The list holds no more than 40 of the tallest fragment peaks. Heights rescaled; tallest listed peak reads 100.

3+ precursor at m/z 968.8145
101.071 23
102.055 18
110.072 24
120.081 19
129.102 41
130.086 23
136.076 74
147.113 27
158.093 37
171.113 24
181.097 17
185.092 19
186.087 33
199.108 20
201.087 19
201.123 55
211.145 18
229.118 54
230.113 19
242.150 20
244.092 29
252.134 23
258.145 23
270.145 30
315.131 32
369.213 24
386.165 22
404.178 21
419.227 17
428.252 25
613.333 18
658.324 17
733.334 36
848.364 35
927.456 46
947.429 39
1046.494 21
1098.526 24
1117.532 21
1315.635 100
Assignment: SSSAASTPTATLAGLATTPTAVVDLNDDEK
Conf.: very likely
Not ruled out: n/a
Calculated mass: 2903.4248 Da
Error: -1.1 ppm
Explained intensity: 52%
Cleavages seen: 8 of 29
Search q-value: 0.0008
Protein: Metastasis-associated protein MTA3 (MTA1-like, A0A0B4KG70)
Residues: 513-542
Measured neutral mass: 2903.422 Da
Identified fragments:
101.071 23 none
102.055 18 Imm-E
110.072 24 none
120.081 19 none
129.102 41 y1-H2O
130.086 23 y1-NH3
136.076 74 none
147.113 27 y1
158.093 37 none
171.113 24 none
181.097 17 none
185.092 19 none
186.087 33 none
199.108 20 none
201.087 19 none
201.123 55 none
211.145 18 none
229.118 54 none
230.113 19 internal SAA
242.150 20 internal LAG
244.092 29 b3-H2O
252.134 23 internal PTA-H2O
258.145 23 y2-H2O
270.145 30 internal PTA
315.131 32 b4-H2O
369.213 24 internal PTAV
386.165 22 b5-H2O
404.178 21 b5
419.227 17 none
428.252 25 none
613.333 18 none
658.324 17 y12(2+)
733.334 36 y6
848.364 35 y7
927.456 46 none
947.429 39 y8
1046.494 21 y9
1098.526 24 none
1117.532 21 y10
1315.635 100 y12

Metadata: The sample under study is from Drosophila melanogaster. Digestion of the proteins employed trypsin. MS instrument: Q Exactive | fragmentation: HCD.